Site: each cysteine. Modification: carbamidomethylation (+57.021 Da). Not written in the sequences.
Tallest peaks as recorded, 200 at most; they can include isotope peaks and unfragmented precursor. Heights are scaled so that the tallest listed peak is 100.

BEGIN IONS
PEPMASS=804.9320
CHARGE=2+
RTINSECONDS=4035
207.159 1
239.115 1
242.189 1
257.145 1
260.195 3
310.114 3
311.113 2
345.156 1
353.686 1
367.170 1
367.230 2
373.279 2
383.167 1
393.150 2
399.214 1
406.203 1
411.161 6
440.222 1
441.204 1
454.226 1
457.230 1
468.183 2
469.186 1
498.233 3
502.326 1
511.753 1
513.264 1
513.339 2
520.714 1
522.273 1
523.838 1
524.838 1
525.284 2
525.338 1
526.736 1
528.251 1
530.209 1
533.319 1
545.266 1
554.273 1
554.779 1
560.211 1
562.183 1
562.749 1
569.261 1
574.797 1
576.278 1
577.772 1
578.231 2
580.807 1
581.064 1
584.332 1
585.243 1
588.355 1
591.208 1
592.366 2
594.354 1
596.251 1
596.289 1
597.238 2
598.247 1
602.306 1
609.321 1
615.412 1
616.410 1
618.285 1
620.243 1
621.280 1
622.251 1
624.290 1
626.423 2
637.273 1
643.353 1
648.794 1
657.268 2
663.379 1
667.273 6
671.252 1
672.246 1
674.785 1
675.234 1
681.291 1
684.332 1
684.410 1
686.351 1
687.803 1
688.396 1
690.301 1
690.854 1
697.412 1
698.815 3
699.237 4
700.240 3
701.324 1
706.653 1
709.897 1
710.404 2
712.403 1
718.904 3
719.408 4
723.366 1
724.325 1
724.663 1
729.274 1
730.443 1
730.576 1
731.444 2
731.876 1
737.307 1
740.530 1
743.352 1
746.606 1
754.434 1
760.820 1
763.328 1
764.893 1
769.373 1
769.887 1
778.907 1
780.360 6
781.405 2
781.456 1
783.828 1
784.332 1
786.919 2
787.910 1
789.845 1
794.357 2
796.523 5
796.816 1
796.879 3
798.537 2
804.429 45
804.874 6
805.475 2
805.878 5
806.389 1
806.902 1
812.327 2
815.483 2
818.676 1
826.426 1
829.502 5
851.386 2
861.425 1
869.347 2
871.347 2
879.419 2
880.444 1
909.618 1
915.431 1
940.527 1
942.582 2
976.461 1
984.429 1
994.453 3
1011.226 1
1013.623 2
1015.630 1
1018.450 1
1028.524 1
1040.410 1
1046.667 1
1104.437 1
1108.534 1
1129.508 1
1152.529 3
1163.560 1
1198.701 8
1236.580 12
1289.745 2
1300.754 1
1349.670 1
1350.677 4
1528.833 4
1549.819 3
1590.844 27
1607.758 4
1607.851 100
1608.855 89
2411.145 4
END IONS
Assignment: GDHTGQAIVDLELLK 99%
Mods: none
Formula: C70H117N19O24
Calculated mass: 1607.8519 Da
Mass error: -1.5 ppm
Matched intensity: 33%
Backbone bonds with an ion: 13 of 14
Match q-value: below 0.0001
Precursor neutral mass: 1607.849 Da
Ions assigned: 260.20 [y2+], 373.28 [y3+], 502.33 [y4+], 615.41 [y5+], 730.44 [y6+], 829.50 [y7+], 942.58 [y8+], 1013.62 [y9+], 1198.70 [y11+], 718.90 [y13++], 310.11 [b3+], 411.16 [b4+], 468.18 [b5+], 667.27 [b7+], 780.36 [b8+], 879.42 [b9+], 440.22 [b9++], 994.45 [b10+], 554.27 [b11++], 1236.58 [b12+], 1349.67 [b13+], 731.88 [b14++], 709.90 [y13-H2O++], 710.40 [y13-NH3++], 393.15 [b4-H2O+], 578.23 [b6-H2O+], 763.33 [b8-NH3+], 861.43 [b9-H2O+], 545.27 [b11-H2O++], 723.37 [b14-NH3++], 383.17 [a4+], 1608.86 [precursor+], 457.23 [internal VDLE], 469.19 [b5+ iso1], 554.78 [b11++ iso1], 719.41 [y13++ iso1]

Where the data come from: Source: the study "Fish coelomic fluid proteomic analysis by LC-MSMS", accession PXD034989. Digestion of the proteins employed trypsin. The mass spectrometer used for acquisition was timsTOF Pro.